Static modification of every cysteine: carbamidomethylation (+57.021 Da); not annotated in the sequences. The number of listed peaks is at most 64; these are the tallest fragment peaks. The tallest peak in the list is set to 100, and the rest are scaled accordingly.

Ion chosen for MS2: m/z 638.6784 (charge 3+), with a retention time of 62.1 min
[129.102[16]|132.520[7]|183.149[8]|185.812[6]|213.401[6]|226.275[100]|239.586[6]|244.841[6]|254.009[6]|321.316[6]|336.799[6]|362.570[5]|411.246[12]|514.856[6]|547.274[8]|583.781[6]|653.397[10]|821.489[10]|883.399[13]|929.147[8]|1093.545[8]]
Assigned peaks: 411.246 -> b8²⁺, 547.274 -> y9²⁺, 653.397 -> b6, 821.489 -> b8, 883.399 -> y7, 1093.545 -> y9
Best match: KGLKPEPAPLSEYEDKL
Reliability: 60%
Precursor neutral mass: 1913.013 Da

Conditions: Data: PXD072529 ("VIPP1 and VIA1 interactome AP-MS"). Organisms in this study: Synechocystis sp. PCC 6803 and Chlamydomonas reinhardtii. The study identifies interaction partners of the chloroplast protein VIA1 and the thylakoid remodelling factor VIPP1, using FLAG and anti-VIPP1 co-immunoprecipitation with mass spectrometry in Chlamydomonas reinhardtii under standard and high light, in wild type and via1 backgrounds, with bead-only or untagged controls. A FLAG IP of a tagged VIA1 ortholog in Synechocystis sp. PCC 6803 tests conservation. Recorded for this sample: extract: co-immunoprecipitation eluate, in-gel trypsin digest. Protease for the digest: trypsin. The fragmentation method was HCD.